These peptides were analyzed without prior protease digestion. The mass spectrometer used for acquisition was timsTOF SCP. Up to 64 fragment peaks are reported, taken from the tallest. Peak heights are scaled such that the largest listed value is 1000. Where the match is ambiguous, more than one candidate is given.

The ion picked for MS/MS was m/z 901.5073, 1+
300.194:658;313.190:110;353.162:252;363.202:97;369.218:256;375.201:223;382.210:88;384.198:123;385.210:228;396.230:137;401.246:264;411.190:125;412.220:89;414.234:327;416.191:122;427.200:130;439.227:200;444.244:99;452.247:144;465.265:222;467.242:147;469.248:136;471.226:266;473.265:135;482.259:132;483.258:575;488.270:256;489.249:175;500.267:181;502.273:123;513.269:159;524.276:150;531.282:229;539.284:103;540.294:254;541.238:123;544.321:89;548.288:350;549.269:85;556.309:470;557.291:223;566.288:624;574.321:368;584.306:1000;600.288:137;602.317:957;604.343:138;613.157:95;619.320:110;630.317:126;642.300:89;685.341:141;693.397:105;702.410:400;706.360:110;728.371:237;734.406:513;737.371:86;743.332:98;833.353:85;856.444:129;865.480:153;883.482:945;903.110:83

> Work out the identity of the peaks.
b6-18 584.306, b6 602.317, parent-18 883.482, y3 300.194, b5-18 483.258, y7 702.410, a6 574.321, b4 414.234, y4 401.246, y5 488.270, b4-18 396.230, b3 313.190

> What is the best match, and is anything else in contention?
AQLTSTPAI
Estimated confidence: 99%
Lower-ranked matches: nothing close

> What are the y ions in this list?
y3, y4, y5 and y7.

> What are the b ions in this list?
b3, b4 and b6.